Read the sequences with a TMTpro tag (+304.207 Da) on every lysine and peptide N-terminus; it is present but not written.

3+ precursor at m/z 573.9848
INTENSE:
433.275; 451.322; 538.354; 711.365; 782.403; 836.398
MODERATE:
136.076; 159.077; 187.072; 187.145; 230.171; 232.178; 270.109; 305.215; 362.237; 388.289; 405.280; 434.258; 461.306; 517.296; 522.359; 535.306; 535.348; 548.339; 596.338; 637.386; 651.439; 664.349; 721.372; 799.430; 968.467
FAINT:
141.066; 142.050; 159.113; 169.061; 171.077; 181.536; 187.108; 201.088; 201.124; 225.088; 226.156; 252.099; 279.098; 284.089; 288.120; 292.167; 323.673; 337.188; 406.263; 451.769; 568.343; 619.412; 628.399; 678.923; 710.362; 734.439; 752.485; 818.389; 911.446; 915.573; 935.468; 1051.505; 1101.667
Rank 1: GAYDAQ(+0.98)GTLSK
Confidence: 99%
Precursor mass error: -0.6 ppm
Intensity explained: 55%
Cleavages seen: 10 of 10
Residues the ladder does not order: none
Fragment assignments: 136.076 [Y immonium]; 141.066 [internal GT-H2O]; 159.077 [internal GT]; 187.072 [internal DA]; 201.088 [internal AQ(+0.98)]; 201.124 [internal LS]; 270.109 [internal Q(+0.98)GT-H2O]; 279.098 [internal YD]; 288.120 [internal Q(+0.98)GT]; 305.215 [intact tag]; 362.237 [b1]; 405.280 [a2]; 433.275 [b2]; 451.322 [y1]; 538.354 [y2]; 568.343 [a3]; 596.338 [b3]; 651.439 [y3]; 711.365 [b4]; 752.485 [y4]; 782.403 [b5]; 911.446 [b6]; 968.467 [b7]; 1051.505 [b8-H2O]

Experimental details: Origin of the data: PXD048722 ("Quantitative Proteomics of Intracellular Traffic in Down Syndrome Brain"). Sample: Mus musculus. Recorded for this sample: strain: Ts65Dn x B6C3F1 offspring; material: cerebral cortex synaptic fraction; extract: Triton-insoluble synaptic fraction. The protease used was trypsin. Which instrument? Orbitrap Fusion.